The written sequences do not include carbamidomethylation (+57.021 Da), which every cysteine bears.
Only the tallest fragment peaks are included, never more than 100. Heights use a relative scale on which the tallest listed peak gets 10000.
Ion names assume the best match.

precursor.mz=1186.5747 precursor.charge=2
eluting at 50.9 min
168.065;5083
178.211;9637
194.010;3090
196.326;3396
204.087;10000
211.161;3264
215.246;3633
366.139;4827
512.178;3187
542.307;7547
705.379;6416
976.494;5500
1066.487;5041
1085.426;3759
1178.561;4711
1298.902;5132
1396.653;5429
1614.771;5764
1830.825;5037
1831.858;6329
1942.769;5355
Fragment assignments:
705.379	y6
1396.653	y12
1614.771	y14 +AF
1830.825	y16 +SE
542.307	b4
976.494	b8
Sequences that fit:
- KLYHSEAFSVNFEDTEEAKK (60%)

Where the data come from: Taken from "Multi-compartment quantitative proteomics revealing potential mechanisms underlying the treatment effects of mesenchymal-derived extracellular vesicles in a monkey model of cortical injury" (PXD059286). The sample is from Macaca mulatta. Conditions of this sample: material: depleted plasma; health: cortical injury of primary motor cortex; time: 14 days after injury (before second infusion). The digest was prepared with trypsin. MS instrument: Orbitrap Fusion Lumos | fragmentation: HCD.